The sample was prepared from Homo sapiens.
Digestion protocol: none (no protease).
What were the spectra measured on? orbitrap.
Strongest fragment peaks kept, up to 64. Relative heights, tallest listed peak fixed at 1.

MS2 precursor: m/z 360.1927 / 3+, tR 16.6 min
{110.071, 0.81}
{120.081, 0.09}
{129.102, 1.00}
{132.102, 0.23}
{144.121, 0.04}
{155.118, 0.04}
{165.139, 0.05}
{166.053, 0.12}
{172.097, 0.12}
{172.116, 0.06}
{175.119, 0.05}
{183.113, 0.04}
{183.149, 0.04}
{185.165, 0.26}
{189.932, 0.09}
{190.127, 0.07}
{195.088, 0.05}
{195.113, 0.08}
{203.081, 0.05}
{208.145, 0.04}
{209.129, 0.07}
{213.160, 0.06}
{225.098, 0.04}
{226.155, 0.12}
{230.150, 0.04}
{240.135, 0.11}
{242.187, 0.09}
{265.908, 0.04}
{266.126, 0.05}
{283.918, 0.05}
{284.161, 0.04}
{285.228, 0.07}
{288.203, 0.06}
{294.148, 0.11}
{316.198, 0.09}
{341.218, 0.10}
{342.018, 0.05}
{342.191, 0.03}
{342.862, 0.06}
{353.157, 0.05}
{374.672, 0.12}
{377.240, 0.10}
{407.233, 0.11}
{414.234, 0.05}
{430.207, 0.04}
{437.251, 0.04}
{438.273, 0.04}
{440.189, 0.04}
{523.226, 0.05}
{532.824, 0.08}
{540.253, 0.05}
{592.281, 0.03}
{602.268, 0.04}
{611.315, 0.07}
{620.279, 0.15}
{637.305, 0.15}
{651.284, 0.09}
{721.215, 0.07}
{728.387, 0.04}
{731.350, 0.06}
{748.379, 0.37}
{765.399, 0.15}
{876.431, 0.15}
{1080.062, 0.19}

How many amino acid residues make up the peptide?
The peptide is 10 residues long.

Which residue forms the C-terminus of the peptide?
Leucine or isoleucine (L/I).

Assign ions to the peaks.
- y1 +L, 132.102
- b2 +KP, 226.155
- b4 +PN, 437.251
- b6 +SS, 611.315
- b7 +H, 748.379
- b8 +Q, 876.431
- b2-H2O, 208.145
- b2-NH3, 209.129
- b7-NH3, 731.350
- b8-NH3++, 430.207
- SHQ internal, 353.157
- SSHQ internal, 440.189
- PNSSH internal, 523.226
- PPNSSH internal, 620.279
- PNSSHQ internal, 651.284
- imm. H, 110.071

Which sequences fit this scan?
KPPNSSHQAL
Est. probability: 99%

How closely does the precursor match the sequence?
Computed m/z 360.1928, giving -0.4 ppm error.